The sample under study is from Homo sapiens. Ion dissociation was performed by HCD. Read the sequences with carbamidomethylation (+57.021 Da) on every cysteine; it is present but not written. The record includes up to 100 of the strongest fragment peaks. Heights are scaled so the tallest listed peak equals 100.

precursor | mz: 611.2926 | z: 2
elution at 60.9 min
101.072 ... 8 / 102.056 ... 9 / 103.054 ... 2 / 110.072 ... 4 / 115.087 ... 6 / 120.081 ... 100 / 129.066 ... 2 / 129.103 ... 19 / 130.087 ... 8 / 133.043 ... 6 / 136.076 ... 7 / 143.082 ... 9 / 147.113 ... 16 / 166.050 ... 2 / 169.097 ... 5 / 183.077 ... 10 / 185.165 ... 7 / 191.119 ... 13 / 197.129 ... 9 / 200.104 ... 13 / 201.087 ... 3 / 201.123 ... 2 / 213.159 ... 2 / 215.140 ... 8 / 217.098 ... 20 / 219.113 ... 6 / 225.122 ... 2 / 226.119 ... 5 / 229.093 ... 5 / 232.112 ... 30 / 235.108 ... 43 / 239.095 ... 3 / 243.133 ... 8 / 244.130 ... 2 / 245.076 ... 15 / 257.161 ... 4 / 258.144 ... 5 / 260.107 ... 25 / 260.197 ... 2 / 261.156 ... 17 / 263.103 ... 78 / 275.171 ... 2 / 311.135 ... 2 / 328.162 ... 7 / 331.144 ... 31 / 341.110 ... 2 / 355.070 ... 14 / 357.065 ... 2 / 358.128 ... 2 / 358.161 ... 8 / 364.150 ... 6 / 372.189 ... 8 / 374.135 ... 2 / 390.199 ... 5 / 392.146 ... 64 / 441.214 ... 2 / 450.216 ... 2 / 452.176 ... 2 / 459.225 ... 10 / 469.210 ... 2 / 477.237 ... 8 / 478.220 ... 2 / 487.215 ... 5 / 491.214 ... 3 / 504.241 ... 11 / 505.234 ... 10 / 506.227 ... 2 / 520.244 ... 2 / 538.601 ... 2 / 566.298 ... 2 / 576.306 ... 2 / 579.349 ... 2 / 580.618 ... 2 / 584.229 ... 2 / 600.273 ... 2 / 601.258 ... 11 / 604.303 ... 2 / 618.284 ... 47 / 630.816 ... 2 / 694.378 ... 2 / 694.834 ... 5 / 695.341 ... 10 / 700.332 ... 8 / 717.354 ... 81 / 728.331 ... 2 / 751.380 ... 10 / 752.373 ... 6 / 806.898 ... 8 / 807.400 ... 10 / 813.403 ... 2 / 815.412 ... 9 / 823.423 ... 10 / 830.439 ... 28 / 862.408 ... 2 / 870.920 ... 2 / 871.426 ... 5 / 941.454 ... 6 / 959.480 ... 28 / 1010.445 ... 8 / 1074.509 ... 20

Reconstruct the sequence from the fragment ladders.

Neutral precursor mass: 1220.571 Da, from m/z 611.2926 at charge 2+.

Stepping through the y ions from the C-terminus, beginning from water plus a proton (19.018):
y1 147.113: +128.095 = K
y2 261.156: +114.043 = N
y3 390.199: +129.043 = E
y4 504.241: +114.042 = N
y5 618.284: +114.043 = N
y6 717.354: +99.070 = V
y7 830.439: +113.085 = L/I
y8 959.480: +129.041 = E
y9 1074.509: +115.029 = D
Whole peptide (MH+) minus the last y ion: 147.07 = F

The b ions, taken from the N-terminus, build up from a proton (1.007):
b2 263.103: +262.096 = tentatively D + F, or M + M, order unknown
b3 392.146: +129.043 = E
b4 505.234: +113.088 = L/I
b5 604.303: +99.069 = V

It matches FDEIVNNENK, which is 1220.567 Da by calculation. The mass differences alone cannot distinguish L from I.

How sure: high, 99%
Fragment ions: 102.056 = immonium E, 120.081 = immonium F, 129.103 = y_1-H2O+, 130.087 = y_1-NH3+, 147.113 = y_1+, 185.165 = internal-IV-CO, 213.159 = internal-IV, 215.140 = internal-EI-CO, 225.122 = internal-EI-H2O, 229.093 = internal-NN, 235.108 = a_2+, 243.133 = internal-EI, 244.130 = y_2-NH3+, 245.076 = internal-DE, 261.156 = y_2+, 263.103 = b_2+, 328.162 = internal-VNN, 358.161 = internal-DEI, 364.150 = a_3+, 372.189 = y_3-H2O+, 374.135 = b_3-H2O+, 390.199 = y_3+, 392.146 = b_3+, 477.237 = a_4+, 487.215 = b_4-H2O+, 504.241 = y_4+, 505.234 = b_4+, 576.306 = a_5+, 600.273 = y_5-H2O+, 601.258 = y_5-NH3+, 604.303 = b_5+, 618.284 = y_5+, 700.332 = b_6-H2O+, 717.354 = y_6+, 830.439 = y_7+, 959.480 = y_8+, 1074.509 = y_9+